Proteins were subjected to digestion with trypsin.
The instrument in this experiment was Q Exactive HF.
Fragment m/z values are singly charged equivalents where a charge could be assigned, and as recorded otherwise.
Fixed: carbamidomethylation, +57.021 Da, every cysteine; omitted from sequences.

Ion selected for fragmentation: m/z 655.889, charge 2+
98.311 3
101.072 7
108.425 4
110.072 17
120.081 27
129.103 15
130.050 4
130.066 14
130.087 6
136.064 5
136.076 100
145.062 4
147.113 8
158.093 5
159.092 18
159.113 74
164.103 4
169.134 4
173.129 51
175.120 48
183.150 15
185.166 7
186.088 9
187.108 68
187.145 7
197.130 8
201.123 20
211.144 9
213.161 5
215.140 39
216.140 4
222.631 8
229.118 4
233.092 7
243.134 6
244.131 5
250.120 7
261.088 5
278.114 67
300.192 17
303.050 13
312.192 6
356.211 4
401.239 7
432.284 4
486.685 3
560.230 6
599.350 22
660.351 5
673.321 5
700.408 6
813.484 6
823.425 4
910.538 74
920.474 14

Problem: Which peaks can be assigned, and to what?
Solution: 158.093 y1-NH3, 159.113 a2, 175.120 y1, 187.108 b2, 300.192 b3, 312.192 internal LTP, 401.239 b4, 599.350 y5, 813.484 y7, 910.538 y8

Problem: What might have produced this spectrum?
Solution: SVLTPLTPVIDR, 0.99

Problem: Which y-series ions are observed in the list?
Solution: y1, y5, y7 and y8.

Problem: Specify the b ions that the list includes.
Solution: b2, b3 and b4.

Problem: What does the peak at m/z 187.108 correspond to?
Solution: The signal at m/z 187.108 corresponds to b2, namely the first 2 residues (SV), charge 1+.

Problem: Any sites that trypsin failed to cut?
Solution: The peptide contains none.